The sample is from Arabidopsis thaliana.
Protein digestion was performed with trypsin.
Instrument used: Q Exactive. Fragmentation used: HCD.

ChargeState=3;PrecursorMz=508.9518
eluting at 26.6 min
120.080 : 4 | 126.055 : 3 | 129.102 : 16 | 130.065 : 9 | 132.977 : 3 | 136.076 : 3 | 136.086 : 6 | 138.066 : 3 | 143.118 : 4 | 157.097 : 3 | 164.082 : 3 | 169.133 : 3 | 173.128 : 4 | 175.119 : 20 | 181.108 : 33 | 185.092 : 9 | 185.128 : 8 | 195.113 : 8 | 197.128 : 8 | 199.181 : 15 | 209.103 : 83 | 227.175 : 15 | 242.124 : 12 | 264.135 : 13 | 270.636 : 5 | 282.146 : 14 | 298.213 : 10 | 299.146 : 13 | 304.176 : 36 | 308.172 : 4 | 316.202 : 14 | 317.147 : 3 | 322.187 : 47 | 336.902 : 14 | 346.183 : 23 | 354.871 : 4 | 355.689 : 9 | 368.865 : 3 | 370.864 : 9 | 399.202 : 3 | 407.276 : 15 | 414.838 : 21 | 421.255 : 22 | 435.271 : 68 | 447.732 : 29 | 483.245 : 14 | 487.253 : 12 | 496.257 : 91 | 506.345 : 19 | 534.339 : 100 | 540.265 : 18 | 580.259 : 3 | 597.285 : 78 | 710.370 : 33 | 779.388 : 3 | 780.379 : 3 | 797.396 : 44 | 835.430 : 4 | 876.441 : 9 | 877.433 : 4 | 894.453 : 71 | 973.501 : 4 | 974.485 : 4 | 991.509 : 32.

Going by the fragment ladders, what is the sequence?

With a charge of 3+, the precursor at m/z 508.9518 amounts to 1523.834 Da as a neutral molecule.

y series | from C-terminus | start H2O + H+ (19.018):
y1 175.119: +156.101 = R
y3 346.183: +171.064 = perhaps G + N (order unknown)
y4 483.245: +137.062 = H
y5 540.265: +57.020 = G
y6 597.285: +57.020 = G
y7 710.370: +113.085 = L/I
y8 797.396: +87.026 = S
y9 894.453: +97.057 = P
y10 991.509: +97.056 = P
Remainder from the last y ion to MH+: 533.33 = a stretch that the mass alone does not identify

Series: b; read from: N-terminus; start: a proton (1.007):
b2 209.103: +208.096 = perhaps A + H (order unknown)
b3 322.187: +113.084 = L/I
b4 435.271: +113.084 = L/I
b5 534.339: +99.068 = V

These singly charged ions give only part of the sequence: [208.096]LLVPPSLGGH[171.064]R. Each L may be isoleucine.

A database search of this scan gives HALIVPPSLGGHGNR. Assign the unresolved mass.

208.096: HA, 208.096 by calculation
171.064: GN, 171.064 by calculation
Peptide mass: 1523.832 Da (calculated).

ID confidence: high, 99%
Identified fragments: int PS-28 at 157.097, int VP-28 at 169.133, y1 at 175.119, a2 at 181.108, int PS at 185.092, int AL at 185.128, int PP at 195.113, int VP at 197.128, int LI-28 at 199.181, b2 at 209.103, int LI at 227.175, y4^2+ at 242.124, int PPS-18 at 264.135, y5^2+ at 270.636, int PPS at 282.146, int ALI at 298.213, y6^2+ at 299.146, b3-18 at 304.176, b6^2+ at 316.202, b3 at 322.187, y3 at 346.183, y7^2+ at 355.689, y8^2+ at 399.202, a4 at 407.276, b4 at 435.271, y9^2+ at 447.732, y4 at 483.245, y10-18^2+ at 487.253, y10^2+ at 496.257, a5 at 506.345, b5 at 534.339, y5 at 540.265, y6-17 at 580.259, y6 at 597.285, y7 at 710.370, y8-18 at 779.388, y8-17 at 780.379, y8 at 797.396, y9-18 at 876.441, y9-17 at 877.433, y9 at 894.453, y10-18 at 973.501, y10-17 at 974.485, y10 at 991.509